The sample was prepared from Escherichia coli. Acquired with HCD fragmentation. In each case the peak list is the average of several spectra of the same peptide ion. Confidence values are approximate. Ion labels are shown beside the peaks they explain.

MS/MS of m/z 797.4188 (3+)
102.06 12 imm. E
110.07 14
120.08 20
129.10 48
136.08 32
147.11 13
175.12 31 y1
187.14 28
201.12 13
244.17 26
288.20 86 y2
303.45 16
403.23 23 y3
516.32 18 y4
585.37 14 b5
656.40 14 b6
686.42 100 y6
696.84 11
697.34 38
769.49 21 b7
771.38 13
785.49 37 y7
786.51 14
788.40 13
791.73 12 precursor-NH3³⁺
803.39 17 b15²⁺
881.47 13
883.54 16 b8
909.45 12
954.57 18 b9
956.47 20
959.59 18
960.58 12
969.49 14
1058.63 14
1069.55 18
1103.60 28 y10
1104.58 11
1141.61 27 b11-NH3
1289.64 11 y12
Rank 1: KITLEALNAM[+15.9949]GEGNM[+15.9949]VGLLDIR (prob. 99%)
PTMs: oxidation on M10 and oxidation on M15; Chemical formula: C101H176N28O34S2; Monoisotopic mass: 2389.2345 Da; Share of listed intensity explained: 53%; Cleavages seen: 13 of 21; Stretches of unproven order: K1-E5, G11-E12, G13-M15, G17-L18